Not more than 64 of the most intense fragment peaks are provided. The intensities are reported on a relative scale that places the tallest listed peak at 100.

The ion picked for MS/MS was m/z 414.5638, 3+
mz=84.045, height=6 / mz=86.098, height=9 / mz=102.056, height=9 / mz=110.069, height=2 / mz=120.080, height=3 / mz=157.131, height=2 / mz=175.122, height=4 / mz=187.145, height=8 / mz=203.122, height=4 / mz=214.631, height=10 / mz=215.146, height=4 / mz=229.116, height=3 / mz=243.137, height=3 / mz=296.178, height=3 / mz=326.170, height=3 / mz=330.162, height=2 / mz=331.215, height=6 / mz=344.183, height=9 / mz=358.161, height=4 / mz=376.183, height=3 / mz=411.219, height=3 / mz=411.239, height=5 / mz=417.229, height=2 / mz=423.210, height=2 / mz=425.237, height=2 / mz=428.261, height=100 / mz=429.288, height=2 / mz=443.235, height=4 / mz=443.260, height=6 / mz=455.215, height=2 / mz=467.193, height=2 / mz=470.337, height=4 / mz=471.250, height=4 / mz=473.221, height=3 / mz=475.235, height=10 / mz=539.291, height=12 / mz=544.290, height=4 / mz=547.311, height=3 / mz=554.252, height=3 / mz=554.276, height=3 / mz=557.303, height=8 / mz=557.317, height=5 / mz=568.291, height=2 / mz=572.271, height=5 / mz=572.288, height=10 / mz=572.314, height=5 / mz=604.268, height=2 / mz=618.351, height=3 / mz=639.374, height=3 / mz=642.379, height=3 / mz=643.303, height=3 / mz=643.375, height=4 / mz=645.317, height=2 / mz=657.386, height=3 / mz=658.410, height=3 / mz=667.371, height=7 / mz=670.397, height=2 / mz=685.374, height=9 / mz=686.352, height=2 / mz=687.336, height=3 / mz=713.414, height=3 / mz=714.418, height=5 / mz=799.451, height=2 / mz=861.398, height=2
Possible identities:
* TLEVEIEPGVR, 99%
Molecular formula: C54H92N14O19 | Calculated monoisotopic mass: 1240.6663 Da | Bond coverage: 6 of 10 | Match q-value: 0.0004 | Species: Homo sapiens | Precursor neutral mass: 1240.670 Da | Stretches of unproven order: T1-E3, V4-E5, G9-V10
Fragment annotation: [(84.045, "imm(E-H2O)"), (86.098, "imm(L/I)"), (102.056, "imm(E)"), (175.122, "y1"), (187.145, "a2"), (214.631, "y4²⁺"), (229.116, "internal EV"), (326.170, "b3-H2O"), (331.215, "y3"), (344.183, "b3"), (358.161, "internal EVE"), (411.239, "y4-NH3"), (425.237, "b4-H2O"), (428.261, "y4"), (539.291, "y5-H2O"), (554.276, "b5-H2O"), (557.303, "y5"), (572.288, "b5"), (667.371, "b6-H2O"), (670.397, "y6"), (685.374, "b6")]

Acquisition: Sample origin: Homo sapiens. Proteins were cut into peptides with trypsin. Spectrometer: TripleTOF 5600.